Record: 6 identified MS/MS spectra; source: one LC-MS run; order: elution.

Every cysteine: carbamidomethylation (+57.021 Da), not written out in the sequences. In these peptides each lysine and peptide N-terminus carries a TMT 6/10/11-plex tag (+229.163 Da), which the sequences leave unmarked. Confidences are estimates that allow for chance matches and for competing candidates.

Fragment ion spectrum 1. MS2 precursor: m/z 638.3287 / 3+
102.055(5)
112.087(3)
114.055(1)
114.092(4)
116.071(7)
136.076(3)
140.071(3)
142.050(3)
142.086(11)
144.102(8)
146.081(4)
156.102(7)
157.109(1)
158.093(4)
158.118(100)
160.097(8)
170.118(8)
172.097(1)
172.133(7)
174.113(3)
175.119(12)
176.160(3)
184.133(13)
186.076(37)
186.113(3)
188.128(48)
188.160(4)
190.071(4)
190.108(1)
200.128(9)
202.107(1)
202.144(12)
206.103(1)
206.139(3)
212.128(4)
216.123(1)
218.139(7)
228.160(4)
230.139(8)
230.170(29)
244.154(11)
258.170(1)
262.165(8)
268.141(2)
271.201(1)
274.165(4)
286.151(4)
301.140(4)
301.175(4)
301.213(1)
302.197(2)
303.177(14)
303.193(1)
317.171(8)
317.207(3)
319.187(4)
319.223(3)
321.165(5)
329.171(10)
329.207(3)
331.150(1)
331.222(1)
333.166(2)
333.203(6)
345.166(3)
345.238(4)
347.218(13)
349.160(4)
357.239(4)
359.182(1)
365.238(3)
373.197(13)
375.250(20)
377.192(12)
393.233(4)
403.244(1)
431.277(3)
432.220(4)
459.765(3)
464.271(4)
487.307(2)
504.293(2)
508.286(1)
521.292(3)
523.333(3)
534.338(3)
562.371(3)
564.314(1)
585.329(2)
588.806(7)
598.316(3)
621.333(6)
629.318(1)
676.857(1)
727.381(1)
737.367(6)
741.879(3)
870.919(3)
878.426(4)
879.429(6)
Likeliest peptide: YAGTDEEKEEQR
Assignment confidence: fairly confident
Formula: C75[13C]8H131N19[15N]2O30; Calculated mass: 1911.9580 Da; Precursor error: +3.3 ppm; Organism: Mus musculus
Annotated peaks:
| m/z | ion |
|---|---|
| 175.119 | y1 |
| 303.177 | y2 |
| 432.220 | y3 |
| 459.765 | y5²⁺ |
| 588.806 | y7²⁺ |
| 393.233 | b1 |
| 464.271 | b2 |
| 521.292 | b3 |
| 737.367 | b5 |
| 676.857 | b8²⁺ |
| 157.109 | y1-H2O |
| 158.093 | y1-NH3 |
| 286.151 | y2-NH3 |
| 365.238 | a1 |
| 102.055 | imm(E) |
| 112.087 | imm(R-NH3) |
| 136.076 | imm(Y) |
| 230.170 | whole tag |

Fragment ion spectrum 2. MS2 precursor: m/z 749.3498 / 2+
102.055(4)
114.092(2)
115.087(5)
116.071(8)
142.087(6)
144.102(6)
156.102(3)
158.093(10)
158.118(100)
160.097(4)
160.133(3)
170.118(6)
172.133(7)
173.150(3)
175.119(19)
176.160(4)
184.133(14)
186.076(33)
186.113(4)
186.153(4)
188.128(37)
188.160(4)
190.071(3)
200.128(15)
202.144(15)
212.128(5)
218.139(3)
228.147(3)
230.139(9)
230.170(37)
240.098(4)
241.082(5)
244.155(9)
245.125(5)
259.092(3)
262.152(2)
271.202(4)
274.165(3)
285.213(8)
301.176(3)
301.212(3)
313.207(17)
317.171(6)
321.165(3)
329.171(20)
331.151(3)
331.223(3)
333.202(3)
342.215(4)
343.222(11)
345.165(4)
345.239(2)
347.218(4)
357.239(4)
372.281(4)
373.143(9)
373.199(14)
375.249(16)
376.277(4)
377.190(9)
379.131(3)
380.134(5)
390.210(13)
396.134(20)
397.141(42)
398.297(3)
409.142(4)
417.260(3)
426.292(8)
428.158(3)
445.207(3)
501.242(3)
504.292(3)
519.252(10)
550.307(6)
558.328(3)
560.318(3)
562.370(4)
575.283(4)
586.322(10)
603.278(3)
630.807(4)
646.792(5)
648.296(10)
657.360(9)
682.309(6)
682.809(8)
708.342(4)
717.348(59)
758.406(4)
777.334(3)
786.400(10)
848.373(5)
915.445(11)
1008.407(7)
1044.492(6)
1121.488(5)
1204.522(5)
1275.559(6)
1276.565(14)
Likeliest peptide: M[+15.9949]LCAEEEQSR
Assignment confidence: fairly confident
Formula: C56[13C]4H101N16[15N]O23S2; Calculated mass: 1496.6802 Da; Precursor error: +3.2 ppm; Organism: Mus musculus
Annotated peaks:
| m/z | ion |
|---|---|
| 175.119 | y1 |
| 262.152 | y2 |
| 390.210 | y3 |
| 519.252 | y4 |
| 648.296 | y5 |
| 777.334 | y6 |
| 848.373 | y7 |
| 1008.407 | y8 |
| 1121.488 | y9 |
| 158.093 | y1-NH3 |
| 245.125 | y2-NH3 |
| 501.242 | y4-H2O |
| 426.292 | b2-CH4SO |
| 586.322 | b3-CH4SO |
| 657.360 | b4-CH4SO |
| 786.400 | b5-CH4SO |
| 915.445 | b6-CH4SO |
| 1044.492 | b7-CH4SO |
| 717.348 | prec-CH4SO²⁺ |
| 102.055 | imm(E) |
| 230.170 | whole tag |

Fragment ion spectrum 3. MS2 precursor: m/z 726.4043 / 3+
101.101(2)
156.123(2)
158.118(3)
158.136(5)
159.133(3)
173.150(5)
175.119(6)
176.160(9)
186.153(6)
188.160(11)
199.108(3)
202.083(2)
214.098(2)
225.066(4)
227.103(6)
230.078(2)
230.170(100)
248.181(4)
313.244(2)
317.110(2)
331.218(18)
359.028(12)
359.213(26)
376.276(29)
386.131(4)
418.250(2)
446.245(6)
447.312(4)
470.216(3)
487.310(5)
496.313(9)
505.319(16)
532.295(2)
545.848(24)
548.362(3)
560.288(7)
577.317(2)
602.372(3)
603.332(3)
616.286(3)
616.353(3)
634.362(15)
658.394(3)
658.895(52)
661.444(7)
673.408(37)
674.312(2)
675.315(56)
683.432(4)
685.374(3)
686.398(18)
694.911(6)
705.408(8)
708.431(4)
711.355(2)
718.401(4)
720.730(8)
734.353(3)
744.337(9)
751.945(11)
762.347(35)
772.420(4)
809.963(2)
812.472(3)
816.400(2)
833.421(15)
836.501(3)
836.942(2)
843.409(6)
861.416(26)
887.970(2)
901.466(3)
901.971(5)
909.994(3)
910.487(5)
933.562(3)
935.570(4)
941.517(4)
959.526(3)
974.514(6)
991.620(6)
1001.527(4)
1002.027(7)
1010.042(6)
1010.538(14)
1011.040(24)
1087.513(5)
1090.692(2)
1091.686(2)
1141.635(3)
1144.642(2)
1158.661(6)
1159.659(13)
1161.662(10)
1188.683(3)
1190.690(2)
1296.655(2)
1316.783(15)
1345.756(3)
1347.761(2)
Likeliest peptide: ESNDSVPEVKEEK
Assignment confidence: confident
Formula: C85[13C]12H160N19[15N]3O33; Calculated mass: 2176.1832 Da; Precursor error: +3.6 ppm; Organism: Mus musculus
Annotated peaks:
| m/z | ion |
|---|---|
| 376.276 | y1 |
| 505.319 | y2 |
| 634.362 | y3 |
| 991.620 | y4 |
| 496.313 | y4²⁺ |
| 1090.692 | y5 |
| 545.848 | y5²⁺ |
| 1316.783 | y7 |
| 658.895 | y7²⁺ |
| 708.431 | y8²⁺ |
| 751.945 | y9²⁺ |
| 909.994 | y12²⁺ |
| 359.213 | b1 |
| 446.245 | b2 |
| 560.288 | b3 |
| 675.315 | b4 |
| 762.347 | b5 |
| 861.416 | b6 |
| 1087.513 | b8 |
| 772.420 | b10²⁺ |
| 836.942 | b11²⁺ |
| 901.466 | b12²⁺ |
| 487.310 | y2-H2O |
| 616.353 | y3-H2O |
| 744.337 | b5-H2O |
| 843.409 | b6-H2O |
| 331.218 | a1 |
| 418.250 | a2 |
| 532.295 | a3 |
| 734.353 | a5 |
| 833.421 | a6 |
| 720.730 | prec-NH3³⁺ |
| 199.108 | int PE-CO |
| 202.083 | int SN |
| 227.103 | int PE |
| 230.078 | int ND |
| 317.110 | int SND |
| 683.432 | int PEVK |
| 812.472 | int PEVKE |
| 941.517 | int PEVKEE |
| 230.170 | whole tag |
| 901.971 | b12²⁺ 13C |
| 1091.686 | y5 13C |

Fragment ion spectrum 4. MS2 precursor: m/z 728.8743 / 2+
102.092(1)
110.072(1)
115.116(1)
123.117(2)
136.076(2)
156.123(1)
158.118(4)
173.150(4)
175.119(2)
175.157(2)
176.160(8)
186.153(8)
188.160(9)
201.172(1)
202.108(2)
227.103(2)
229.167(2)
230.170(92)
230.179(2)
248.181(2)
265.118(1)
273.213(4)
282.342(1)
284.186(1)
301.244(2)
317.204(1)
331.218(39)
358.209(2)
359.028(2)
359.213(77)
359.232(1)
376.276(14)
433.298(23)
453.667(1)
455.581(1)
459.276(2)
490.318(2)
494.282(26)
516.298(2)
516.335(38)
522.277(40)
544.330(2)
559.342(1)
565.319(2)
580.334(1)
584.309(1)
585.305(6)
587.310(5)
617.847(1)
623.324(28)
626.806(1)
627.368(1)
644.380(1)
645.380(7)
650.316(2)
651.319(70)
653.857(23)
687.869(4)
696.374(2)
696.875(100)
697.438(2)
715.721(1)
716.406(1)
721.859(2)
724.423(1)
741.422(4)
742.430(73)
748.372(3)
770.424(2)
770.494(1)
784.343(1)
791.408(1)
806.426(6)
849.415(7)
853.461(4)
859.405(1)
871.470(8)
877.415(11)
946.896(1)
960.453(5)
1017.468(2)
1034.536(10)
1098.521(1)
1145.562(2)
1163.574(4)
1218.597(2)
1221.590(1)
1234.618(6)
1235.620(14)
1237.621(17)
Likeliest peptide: EYEPEM[+15.9949]GK
Assignment confidence: confident
Formula: C58[13C]8H103N11[15N]2O21S; Calculated mass: 1455.7321 Da; Precursor error: +1.3 ppm
Annotated peaks:
| m/z | ion |
|---|---|
| 376.276 | y1 |
| 433.298 | y2 |
| 580.334 | y3 |
| 806.426 | y5 |
| 359.213 | b1 |
| 522.277 | b2 |
| 651.319 | b3 |
| 748.372 | b4 |
| 877.415 | b5 |
| 516.335 | y3-CH4SO |
| 645.380 | y4-CH4SO |
| 742.430 | y5-CH4SO |
| 871.470 | y6-CH4SO |
| 1034.536 | y7-CH4SO |
| 859.405 | b5-H2O |
| 960.453 | b6-CH4SO |
| 1017.468 | b7-CH4SO |
| 331.218 | a1 |
| 494.282 | a2 |
| 623.324 | a3 |
| 849.415 | a5 |
| 696.875 | prec-CH4SO²⁺ |
| 136.076 | imm(Y) |
| 230.170 | whole tag |

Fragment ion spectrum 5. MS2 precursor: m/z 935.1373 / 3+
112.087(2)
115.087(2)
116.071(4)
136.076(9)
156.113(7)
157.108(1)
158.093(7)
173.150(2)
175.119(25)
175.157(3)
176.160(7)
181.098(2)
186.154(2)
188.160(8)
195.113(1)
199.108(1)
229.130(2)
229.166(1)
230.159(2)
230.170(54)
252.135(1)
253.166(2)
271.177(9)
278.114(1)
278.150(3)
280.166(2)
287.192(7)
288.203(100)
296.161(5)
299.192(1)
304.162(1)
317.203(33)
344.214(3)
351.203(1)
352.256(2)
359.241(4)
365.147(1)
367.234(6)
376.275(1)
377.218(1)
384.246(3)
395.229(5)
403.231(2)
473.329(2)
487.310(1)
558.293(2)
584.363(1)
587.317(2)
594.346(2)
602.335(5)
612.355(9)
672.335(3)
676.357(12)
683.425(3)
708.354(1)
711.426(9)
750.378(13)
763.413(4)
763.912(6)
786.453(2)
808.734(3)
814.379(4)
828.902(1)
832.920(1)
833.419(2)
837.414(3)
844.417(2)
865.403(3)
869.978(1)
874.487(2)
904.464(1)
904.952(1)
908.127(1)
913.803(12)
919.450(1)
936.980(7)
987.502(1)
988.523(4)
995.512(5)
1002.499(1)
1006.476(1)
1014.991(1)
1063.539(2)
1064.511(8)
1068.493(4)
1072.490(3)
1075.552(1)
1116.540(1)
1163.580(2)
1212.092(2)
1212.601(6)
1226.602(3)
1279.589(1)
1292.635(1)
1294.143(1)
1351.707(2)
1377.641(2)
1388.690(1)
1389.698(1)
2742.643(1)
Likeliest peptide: SPPTVYNSPTDKEDYM[+15.9949]TDLR
Assignment confidence: confident
Formula: C116[13C]8H193N27[15N]2O42S; Calculated mass: 2802.3788 Da; Precursor error: +4.0 ppm; Organism: Mus musculus
Annotated peaks:
| m/z | ion |
|---|---|
| 175.119 | y1 |
| 288.203 | y2 |
| 403.231 | y3 |
| 814.379 | y6 |
| 708.354 | y9²⁺ |
| 317.203 | b1 |
| 612.355 | b4 |
| 711.426 | b5 |
| 874.487 | b6 |
| 988.523 | b7 |
| 1388.690 | b11 |
| 995.512 | b14²⁺ |
| 157.108 | y1-H2O |
| 158.093 | y1-NH3 |
| 271.177 | y2-NH3 |
| 587.317 | y5-CH4SO |
| 750.378 | y6-CH4SO |
| 865.403 | y7-CH4SO |
| 1351.707 | y9-CH4SO |
| 676.357 | y9-CH4SO²⁺ |
| 594.346 | b4-H2O |
| 584.363 | a4 |
| 683.425 | a5 |
| 913.803 | prec-CH4SO³⁺ |
| 181.098 | int PT-H2O |
| 195.113 | int PP |
| 199.108 | int PT |
| 278.114 | int YN |
| 278.150 | int PPT-H2O |
| 296.161 | int PPT |
| 365.147 | int YNS |
| 395.229 | int PPTV |
| 487.310 | int KE |
| 558.293 | int PPTVY |
| 602.335 | int DKE |
| 672.335 | int PPTVYN |
| 112.087 | imm(R-NH3) |
| 136.076 | imm(Y) |
| 230.170 | whole tag |
| 1389.698 | b11 13C |

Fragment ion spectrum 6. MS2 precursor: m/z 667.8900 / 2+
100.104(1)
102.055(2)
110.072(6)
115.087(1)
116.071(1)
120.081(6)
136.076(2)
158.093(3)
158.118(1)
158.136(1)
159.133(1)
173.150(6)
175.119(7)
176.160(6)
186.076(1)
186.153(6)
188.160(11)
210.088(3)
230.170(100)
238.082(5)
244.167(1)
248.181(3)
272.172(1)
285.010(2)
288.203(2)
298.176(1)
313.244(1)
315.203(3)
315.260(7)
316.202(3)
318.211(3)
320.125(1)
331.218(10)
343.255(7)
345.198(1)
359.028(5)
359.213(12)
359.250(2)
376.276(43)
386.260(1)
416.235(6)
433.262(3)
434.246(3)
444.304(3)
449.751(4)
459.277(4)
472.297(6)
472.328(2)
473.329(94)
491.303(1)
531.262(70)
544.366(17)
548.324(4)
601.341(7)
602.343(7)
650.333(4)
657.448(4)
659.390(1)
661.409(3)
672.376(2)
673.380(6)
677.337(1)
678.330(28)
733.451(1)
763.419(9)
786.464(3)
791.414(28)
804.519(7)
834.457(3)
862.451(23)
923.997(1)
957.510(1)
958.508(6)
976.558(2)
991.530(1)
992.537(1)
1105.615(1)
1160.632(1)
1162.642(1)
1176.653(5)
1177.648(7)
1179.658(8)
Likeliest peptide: EGDFLAPK
Assignment confidence: confident
Formula: C56[13C]8H101N11[15N]2O17; Calculated mass: 1333.7647 Da; Precursor error: +0.5 ppm; Organism: Mus musculus
Annotated peaks:
| m/z | ion |
|---|---|
| 376.276 | y1 |
| 473.329 | y2 |
| 544.366 | y3 |
| 657.448 | y4 |
| 804.519 | y5 |
| 976.558 | y7 |
| 359.213 | b1 |
| 416.235 | b2 |
| 531.262 | b3 |
| 678.330 | b4 |
| 791.414 | b5 |
| 862.451 | b6 |
| 359.250 | y1-NH3 |
| 331.218 | a1 |
| 650.333 | a4 |
| 763.419 | a5 |
| 834.457 | a6 |
| 320.125 | int GDF |
| 102.055 | imm(E) |
| 120.081 | imm(F) |
| 230.170 | whole tag |
Probable second peptide in the scan: IEEALGDK [z=2] - b2 472.297, y2 491.303, y3 548.324, b3 601.341, y4 661.409, b4 672.376, b7 957.510

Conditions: The sample under study is from Mus musculus. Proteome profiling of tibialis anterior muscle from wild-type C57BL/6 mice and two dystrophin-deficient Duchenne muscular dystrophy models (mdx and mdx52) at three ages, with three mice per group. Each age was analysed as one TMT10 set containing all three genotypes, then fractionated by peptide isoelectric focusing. The sample: strain: C57BL/6 background; material: tibialis anterior muscle; health: mixed: healthy and Duchenne muscular dystrophy models; time: 80 weeks of age; multiplexed genotypes: wild type, mdx, mdx52 (3 mice each); fraction: IEF fraction 34. enzyme=trypsin. These are HCD spectra acquired on Q Exactive.